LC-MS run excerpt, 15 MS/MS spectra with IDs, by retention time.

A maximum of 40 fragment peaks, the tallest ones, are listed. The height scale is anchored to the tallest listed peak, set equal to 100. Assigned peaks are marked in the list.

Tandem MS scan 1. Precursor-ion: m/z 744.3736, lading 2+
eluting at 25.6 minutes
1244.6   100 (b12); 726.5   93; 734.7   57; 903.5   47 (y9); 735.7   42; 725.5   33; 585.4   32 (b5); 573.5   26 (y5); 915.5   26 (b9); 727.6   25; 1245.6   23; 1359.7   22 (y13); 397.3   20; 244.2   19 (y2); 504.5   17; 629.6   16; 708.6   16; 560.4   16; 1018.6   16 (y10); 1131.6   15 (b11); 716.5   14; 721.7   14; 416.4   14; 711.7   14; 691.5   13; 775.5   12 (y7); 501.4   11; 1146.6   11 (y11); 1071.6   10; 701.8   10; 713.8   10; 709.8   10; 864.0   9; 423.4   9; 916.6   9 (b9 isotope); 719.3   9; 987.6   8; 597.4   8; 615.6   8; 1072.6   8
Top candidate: KNVQDGASDSEIPK
Chance of being right: 0.99
Monoisotopic mass: 1486.7264 Da
Cleavages seen: 8 of 13
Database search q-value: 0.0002

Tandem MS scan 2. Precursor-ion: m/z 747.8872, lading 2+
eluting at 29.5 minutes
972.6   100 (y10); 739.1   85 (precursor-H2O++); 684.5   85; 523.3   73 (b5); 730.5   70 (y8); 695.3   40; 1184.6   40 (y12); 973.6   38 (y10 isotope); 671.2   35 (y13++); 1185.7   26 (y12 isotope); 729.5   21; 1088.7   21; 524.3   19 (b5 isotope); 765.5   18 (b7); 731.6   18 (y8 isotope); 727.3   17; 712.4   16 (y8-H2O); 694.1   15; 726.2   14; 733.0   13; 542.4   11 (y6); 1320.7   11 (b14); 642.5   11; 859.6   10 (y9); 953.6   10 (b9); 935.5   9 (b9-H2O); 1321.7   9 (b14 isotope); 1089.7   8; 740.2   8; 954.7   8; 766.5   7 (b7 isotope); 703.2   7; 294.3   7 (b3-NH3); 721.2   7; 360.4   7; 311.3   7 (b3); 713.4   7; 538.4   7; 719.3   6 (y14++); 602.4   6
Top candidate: GPRPDLETSPGAAAR
Chance of being right: 0.99
Monoisotopic mass: 1493.7587 Da
Cleavages seen: 8 of 14
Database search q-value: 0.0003

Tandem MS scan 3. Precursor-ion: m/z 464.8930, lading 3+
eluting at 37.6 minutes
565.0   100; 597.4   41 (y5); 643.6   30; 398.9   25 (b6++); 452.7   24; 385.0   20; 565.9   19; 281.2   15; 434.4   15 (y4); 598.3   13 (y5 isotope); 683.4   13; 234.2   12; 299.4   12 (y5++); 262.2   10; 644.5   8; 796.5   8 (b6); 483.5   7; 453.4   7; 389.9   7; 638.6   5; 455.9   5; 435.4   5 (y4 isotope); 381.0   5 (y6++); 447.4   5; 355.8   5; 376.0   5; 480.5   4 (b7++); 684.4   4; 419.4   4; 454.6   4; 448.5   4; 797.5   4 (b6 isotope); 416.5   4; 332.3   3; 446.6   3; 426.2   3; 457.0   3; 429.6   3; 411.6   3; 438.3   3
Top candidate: EFLDQYYSSIK
Chance of being right: 0.90
Monoisotopic mass: 1391.6609 Da
Cleavages seen: 3 of 10
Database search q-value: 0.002

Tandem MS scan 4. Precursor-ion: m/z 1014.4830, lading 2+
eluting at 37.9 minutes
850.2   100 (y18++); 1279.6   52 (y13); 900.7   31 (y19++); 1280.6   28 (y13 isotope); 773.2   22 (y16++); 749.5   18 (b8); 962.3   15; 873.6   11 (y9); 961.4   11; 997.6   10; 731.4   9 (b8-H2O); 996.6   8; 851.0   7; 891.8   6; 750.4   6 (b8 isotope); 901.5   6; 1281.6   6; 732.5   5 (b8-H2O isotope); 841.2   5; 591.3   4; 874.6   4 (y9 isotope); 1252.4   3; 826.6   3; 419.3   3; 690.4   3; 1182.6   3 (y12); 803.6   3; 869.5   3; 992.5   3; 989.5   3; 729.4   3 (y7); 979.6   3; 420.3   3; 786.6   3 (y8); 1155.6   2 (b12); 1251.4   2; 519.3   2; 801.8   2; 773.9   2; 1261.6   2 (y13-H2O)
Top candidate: VETPGPPAPPPDSGPPASSDR
Chance of being right: 0.90
Monoisotopic mass: 2026.9596 Da
Cleavages seen: 8 of 20
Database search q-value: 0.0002

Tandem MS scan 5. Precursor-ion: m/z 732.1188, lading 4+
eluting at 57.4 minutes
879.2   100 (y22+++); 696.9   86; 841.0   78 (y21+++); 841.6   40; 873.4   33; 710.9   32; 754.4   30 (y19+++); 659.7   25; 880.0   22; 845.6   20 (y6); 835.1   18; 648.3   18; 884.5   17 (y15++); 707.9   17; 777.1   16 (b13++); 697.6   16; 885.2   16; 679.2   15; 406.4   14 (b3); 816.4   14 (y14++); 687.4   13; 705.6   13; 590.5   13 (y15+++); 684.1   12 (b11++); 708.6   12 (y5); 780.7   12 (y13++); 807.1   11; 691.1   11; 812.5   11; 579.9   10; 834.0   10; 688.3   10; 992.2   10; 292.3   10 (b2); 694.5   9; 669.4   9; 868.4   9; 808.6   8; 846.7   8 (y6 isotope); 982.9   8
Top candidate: YKNPYHNQIHAADVTQTVHC[+57.0215]FLLR
Chance of being right: 0.90
Monoisotopic mass: 2924.4504 Da
Cleavages seen: 9 of 23
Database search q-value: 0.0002

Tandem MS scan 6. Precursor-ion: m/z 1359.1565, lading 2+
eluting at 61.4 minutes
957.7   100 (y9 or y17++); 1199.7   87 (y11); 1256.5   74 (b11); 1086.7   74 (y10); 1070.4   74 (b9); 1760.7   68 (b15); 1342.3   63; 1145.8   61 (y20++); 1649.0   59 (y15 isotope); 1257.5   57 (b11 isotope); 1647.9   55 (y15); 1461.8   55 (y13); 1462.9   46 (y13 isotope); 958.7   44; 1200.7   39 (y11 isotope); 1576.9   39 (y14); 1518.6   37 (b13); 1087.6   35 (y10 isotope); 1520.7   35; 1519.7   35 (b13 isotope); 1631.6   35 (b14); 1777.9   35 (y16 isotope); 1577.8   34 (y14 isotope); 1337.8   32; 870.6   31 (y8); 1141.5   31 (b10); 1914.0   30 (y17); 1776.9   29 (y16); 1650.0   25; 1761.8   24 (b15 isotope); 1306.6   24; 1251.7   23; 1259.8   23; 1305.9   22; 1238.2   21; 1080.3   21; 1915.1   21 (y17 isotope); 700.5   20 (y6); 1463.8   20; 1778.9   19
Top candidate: VVNDDC[+57.0215]THEADVYIESGIIQQVGR
Chance of being right: 0.90
Monoisotopic mass: 2716.2763 Da
Cleavages seen: 11 of 23
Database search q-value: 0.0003

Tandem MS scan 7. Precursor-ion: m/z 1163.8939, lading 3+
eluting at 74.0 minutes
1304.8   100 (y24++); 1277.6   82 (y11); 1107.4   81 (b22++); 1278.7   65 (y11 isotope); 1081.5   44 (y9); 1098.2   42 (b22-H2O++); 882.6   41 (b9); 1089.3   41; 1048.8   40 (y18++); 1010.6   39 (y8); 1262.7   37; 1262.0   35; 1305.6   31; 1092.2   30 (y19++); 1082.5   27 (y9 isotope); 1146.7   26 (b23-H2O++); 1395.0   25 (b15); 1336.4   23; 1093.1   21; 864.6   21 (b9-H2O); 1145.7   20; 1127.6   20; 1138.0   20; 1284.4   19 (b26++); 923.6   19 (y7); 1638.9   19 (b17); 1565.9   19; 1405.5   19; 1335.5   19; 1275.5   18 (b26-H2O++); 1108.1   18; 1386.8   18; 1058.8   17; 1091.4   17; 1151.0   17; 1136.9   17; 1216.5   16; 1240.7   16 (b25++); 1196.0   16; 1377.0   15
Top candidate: GSSLSIHSLPSGPSSPFSTEEQPVASWAQSFER
Chance of being right: 0.90
Monoisotopic mass: 3488.6484 Da
Cleavages seen: 8 of 32
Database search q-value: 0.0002

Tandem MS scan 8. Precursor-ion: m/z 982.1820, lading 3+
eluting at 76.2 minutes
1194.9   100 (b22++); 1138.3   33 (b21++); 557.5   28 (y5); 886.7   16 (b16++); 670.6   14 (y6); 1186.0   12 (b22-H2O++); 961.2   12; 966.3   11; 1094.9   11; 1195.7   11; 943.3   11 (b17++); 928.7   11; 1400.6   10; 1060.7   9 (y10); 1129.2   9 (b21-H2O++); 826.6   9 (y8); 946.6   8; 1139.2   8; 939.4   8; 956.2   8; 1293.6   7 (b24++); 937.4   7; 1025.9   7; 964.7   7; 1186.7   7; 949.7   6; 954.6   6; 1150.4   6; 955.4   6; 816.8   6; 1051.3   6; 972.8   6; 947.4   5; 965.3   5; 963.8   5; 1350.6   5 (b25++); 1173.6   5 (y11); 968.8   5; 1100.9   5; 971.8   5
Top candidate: ALGNIC[+57.0215]YDSHSLQAQLISM[+15.9949]GVIPTLVK
Chance of being right: 0.90
Monoisotopic mass: 2943.5198 Da
Cleavages seen: 7 of 26
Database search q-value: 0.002

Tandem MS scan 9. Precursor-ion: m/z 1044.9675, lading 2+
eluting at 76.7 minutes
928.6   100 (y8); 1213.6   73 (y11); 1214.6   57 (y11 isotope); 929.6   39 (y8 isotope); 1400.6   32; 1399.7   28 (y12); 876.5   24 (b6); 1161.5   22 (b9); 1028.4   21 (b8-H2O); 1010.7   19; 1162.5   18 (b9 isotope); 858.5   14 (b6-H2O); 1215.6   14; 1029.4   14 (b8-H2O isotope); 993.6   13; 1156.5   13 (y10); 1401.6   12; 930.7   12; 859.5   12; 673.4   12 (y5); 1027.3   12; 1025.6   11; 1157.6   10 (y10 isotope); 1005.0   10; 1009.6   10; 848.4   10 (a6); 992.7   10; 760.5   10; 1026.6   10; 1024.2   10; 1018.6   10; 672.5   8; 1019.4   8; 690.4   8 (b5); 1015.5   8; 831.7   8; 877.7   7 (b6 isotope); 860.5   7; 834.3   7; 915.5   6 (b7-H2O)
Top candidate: WTEC[+57.0215]LWGIDPASYESFK
Chance of being right: 0.90
Monoisotopic mass: 2087.9299 Da
Cleavages seen: 5 of 16
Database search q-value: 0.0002

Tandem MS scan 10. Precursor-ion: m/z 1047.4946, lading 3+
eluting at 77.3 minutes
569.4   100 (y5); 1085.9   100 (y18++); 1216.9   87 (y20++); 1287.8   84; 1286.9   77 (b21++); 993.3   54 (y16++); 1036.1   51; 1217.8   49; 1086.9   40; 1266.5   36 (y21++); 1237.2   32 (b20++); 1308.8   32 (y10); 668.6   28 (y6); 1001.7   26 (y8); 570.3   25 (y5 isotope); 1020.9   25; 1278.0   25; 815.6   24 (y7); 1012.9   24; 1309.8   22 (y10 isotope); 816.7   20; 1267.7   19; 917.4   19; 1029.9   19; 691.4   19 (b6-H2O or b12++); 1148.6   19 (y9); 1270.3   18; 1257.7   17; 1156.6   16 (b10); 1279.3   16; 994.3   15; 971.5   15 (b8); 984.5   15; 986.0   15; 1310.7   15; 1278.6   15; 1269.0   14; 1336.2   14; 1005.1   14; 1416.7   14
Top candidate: EGYEMVFDGKPQHTNVC[+57.0215]FWFVPPSLR
Chance of being right: 0.90
Monoisotopic mass: 3139.4684 Da
Cleavages seen: 10 of 25
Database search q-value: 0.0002

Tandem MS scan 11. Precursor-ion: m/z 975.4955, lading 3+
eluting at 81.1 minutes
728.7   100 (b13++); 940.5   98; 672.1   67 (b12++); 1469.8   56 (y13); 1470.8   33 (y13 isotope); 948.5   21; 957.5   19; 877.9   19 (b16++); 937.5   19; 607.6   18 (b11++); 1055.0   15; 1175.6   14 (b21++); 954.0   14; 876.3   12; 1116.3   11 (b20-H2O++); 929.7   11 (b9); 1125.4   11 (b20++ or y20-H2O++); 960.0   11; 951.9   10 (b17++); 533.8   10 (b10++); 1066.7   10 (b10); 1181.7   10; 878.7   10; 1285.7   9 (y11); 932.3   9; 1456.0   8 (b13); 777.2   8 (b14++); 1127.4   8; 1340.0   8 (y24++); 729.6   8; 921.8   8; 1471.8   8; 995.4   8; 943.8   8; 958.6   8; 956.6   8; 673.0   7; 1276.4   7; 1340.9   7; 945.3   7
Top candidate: VFRPSALASHFELPSDFFSLTAEEVK
Chance of being right: 0.99
Monoisotopic mass: 2923.4756 Da
Cleavages seen: 11 of 25
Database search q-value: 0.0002

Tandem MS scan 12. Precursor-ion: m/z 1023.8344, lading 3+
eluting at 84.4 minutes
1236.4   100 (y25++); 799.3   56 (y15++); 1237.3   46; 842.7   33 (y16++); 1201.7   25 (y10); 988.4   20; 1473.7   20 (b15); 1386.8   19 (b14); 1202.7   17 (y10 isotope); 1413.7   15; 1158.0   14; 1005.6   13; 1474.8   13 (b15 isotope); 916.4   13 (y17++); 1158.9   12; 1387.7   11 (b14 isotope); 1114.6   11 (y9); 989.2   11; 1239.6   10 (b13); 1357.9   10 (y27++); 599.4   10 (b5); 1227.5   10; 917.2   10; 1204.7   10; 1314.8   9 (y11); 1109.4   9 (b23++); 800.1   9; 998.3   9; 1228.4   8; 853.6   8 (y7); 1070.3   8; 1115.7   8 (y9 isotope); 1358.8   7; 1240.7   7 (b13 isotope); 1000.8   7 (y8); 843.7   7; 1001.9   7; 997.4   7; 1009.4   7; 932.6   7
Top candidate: EIIGWPGGSGDGIFSPGGAISNM[+15.9949]YAM[+15.9949]LIAR
Chance of being right: 0.90
Monoisotopic mass: 3068.4736 Da
Cleavages seen: 10 of 29
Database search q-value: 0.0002

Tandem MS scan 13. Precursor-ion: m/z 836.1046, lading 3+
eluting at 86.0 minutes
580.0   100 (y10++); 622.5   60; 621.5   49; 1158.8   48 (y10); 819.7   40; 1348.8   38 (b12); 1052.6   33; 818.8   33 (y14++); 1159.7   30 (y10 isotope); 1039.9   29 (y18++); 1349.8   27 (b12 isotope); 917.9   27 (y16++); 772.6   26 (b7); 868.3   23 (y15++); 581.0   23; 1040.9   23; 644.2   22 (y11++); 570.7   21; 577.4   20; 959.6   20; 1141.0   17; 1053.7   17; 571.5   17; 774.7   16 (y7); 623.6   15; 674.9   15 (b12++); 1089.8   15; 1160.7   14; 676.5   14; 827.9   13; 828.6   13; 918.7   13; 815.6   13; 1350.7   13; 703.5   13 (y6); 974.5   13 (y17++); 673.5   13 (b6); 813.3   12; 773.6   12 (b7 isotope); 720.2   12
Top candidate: DTLVMLVVDM[+15.9949]SKPWTALDSLQK
Chance of being right: 0.90
Monoisotopic mass: 2505.2859 Da
Cleavages seen: 9 of 21
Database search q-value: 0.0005

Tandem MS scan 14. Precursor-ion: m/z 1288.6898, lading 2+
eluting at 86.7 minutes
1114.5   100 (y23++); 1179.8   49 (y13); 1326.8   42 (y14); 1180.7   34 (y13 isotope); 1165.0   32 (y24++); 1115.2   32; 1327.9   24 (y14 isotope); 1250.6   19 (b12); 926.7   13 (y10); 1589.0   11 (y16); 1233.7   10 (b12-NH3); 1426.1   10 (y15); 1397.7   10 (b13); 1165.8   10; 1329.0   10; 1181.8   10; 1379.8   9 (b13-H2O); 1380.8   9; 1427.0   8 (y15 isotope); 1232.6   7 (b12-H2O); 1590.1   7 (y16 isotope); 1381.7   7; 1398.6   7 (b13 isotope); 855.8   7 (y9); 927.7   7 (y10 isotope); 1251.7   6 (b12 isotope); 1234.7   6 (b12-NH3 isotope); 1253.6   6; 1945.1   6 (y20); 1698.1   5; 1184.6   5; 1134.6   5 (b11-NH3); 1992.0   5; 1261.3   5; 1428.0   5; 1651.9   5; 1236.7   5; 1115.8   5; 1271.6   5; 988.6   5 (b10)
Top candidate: TFTPGQGNNAYVFPGVALGVIAGGIR
Chance of being right: 0.90
Monoisotopic mass: 2575.3547 Da
Cleavages seen: 9 of 25
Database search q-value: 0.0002

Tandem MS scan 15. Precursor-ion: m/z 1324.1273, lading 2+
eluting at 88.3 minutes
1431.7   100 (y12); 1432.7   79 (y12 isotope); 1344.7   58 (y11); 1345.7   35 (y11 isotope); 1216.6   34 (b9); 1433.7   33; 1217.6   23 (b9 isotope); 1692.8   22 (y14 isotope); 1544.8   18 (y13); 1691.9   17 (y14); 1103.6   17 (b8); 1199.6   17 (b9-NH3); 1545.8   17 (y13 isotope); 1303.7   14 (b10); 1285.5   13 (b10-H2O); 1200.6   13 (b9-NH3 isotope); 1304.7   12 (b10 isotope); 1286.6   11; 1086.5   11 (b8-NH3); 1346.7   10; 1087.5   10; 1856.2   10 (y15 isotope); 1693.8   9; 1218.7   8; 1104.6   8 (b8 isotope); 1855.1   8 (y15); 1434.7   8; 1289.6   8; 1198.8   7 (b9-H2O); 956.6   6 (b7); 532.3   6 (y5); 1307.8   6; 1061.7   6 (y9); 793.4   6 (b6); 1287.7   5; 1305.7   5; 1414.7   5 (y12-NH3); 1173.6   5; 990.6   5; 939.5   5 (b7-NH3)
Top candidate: ILNC[+57.0215]EYYFISPWWDEVSLNAK
Chance of being right: 0.90
Monoisotopic mass: 2646.2465 Da
Cleavages seen: 7 of 20
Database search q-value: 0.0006

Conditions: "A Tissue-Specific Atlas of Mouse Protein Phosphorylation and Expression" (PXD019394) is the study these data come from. Organism: Mus musculus. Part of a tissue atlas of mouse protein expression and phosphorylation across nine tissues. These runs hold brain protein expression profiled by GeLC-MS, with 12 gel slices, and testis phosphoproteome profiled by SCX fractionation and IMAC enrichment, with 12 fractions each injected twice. For digestion, trypsin was used. Setup: LTQ Orbitrap, CID. Fragment m/z values are accurate only to about 0.5.